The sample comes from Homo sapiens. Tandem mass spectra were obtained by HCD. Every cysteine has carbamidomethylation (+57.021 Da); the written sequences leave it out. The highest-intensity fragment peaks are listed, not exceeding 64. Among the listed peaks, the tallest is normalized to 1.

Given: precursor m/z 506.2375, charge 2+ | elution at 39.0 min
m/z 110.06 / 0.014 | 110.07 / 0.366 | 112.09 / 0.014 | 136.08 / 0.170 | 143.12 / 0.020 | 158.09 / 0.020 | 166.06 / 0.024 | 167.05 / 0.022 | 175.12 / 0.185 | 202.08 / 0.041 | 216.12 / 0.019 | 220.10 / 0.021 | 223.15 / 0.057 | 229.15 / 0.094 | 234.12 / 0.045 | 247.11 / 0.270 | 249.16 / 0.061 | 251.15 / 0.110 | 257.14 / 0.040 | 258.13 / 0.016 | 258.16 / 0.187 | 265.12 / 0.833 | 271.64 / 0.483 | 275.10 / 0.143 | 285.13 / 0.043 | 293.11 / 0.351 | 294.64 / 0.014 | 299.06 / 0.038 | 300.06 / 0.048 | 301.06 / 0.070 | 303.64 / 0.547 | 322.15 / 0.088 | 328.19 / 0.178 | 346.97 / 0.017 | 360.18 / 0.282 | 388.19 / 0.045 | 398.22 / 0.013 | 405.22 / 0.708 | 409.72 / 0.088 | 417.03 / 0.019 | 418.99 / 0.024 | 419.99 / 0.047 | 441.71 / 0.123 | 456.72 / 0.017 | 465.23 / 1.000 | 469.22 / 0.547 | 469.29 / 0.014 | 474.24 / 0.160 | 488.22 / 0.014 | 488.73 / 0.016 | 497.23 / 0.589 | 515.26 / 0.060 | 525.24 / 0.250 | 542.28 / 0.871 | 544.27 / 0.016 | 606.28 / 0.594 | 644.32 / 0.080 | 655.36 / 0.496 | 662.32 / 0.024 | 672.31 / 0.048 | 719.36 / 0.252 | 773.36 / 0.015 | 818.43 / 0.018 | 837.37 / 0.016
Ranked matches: {"EYLHFM[+15.9949]R": "99%"}
Precursor mass error: -3.9 ppm
Explained intensity: 80%
Backbone bonds with an ion: 6 of 6
Measured neutral mass: 1010.460 Da
Interpreted peaks: {"immonium H": 110.07, "immonium R-NH3": 112.09, "immonium Y": 136.08, "y1-NH3": 158.09, "y1": 175.12, "int(LH-CO)": 223.15, "int(LH)": 251.15, "int(HF-CO)": 257.14, "y2-CH4SO": 258.16, "a2": 265.12, "y4-CH4SO++": 271.64, "b2-H2O": 275.10, "int(HF)": 285.13, "b2": 293.11, "y4++": 303.64, "y2": 322.15, "y5-CH4SO++": 328.19, "y5++": 360.18, "b3-H2O": 388.19, "int(LHF)": 398.22, "y3-CH4SO": 405.22, "y6-CH4SO++": 409.72, "y6++": 441.71, "y3": 469.22, "precursor-CH4SO++": 474.24, "precursor-H2O++": 497.23, "b4-H2O": 525.24, "y4-CH4SO": 542.28, "y4": 606.28, "y5-CH4SO": 655.36, "b5-H2O": 672.31, "y5": 719.36, "b6-CH4SO": 773.36, "y6-CH4SO": 818.43}